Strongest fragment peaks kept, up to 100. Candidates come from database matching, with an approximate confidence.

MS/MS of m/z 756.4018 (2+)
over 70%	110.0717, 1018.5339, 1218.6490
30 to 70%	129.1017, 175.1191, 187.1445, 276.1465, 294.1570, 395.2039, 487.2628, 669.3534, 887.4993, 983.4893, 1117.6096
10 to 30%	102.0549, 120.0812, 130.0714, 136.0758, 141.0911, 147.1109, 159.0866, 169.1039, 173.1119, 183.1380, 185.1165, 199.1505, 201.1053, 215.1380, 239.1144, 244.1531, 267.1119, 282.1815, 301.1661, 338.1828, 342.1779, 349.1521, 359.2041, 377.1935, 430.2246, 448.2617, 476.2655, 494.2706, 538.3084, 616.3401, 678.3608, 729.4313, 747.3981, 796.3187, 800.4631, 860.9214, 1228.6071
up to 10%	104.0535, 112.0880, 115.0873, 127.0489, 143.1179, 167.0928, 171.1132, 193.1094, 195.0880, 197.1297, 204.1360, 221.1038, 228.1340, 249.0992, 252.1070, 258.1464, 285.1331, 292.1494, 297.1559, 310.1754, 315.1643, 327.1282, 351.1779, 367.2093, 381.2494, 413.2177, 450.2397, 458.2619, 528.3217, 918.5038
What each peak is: 104.05 -> immonium M; 110.07 -> immonium H; 112.09 -> immonium R-NH3; 129.10 -> a2; 143.12 -> VA-CO internal; 171.11 -> VA internal; 175.12 -> y1; 221.10 -> HT-H2O internal; 239.11 -> HT internal; 258.15 -> SVA internal; 276.15 -> b3-H2O; 294.16 -> b3; 338.18 -> VHT internal; 342.18 -> y3-NH3; 359.20 -> y3; 367.21 -> a4; 377.19 -> b4-H2O; 395.20 -> b4; 413.22 -> y4-NH3; 476.27 -> b5-H2O; 494.27 -> b5; 616.34 -> y6; 669.35 -> b14^2+; 678.36 -> y13^2+; 729.43 -> y7; 747.40 -> prec-H2O^2+; 800.46 -> y8; 887.50 -> y9; 983.49 -> b10; 1018.53 -> y10; 1117.61 -> y11; 1218.65 -> y12
ID: GVHTVMSALSVAPSR
How sure: secure
Mods: none; Calculated monoisotopic mass: 1510.7926 Da; Mass error: -2.3 ppm; Intensity explained: 61%; Bond coverage: 11 of 14; From protein: MICOS complex subunit MIC13 (C19orf70, A0A8V1AEZ3); Position in protein: 123-137; Protein's organism: Gallus gallus; Residues whose order the peaks leave open: G1-V2, V11-A12, P13-S14

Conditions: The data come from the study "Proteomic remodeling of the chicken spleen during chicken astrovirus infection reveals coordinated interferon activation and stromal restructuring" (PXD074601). The sample originates from Gallus gallus. Conditions of this sample: strain: specific-pathogen-free White Leghorn; material: spleen; time: 4 days post-infection. enzyme=trypsin. Spectrometer: Q Exactive.